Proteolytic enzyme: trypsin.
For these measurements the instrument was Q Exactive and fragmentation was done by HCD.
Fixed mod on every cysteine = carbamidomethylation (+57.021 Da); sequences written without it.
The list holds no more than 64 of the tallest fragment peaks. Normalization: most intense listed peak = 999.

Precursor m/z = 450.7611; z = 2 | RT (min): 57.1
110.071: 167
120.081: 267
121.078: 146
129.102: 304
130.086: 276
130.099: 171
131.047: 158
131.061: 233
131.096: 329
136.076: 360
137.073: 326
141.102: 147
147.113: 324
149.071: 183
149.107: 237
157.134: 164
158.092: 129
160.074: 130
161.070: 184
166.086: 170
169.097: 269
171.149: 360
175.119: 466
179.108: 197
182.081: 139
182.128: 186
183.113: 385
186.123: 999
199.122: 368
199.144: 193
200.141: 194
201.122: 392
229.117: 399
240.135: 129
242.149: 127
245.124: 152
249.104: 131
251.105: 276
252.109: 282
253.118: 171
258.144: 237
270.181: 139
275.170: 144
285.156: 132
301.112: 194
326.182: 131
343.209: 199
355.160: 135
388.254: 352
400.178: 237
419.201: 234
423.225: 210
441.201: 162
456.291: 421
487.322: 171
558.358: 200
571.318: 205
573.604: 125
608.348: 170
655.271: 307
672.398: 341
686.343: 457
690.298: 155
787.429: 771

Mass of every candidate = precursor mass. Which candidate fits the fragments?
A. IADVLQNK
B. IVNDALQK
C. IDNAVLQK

C, namely IDNAVLQK.

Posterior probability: 99%
Explained peaks: y1 = 147.113, y2 = 275.170, y3 = 388.254, y4 = 487.322, y5 = 558.358, y6 = 672.398, y7 = 787.429, b2 = 229.117, y1-H2O = 129.102, y1-NH3 = 130.086, y2-NH3 = 258.144, a2 = 201.122, internal-NAV = 285.156, internal-DNA = 301.112, internal-DNAV = 400.178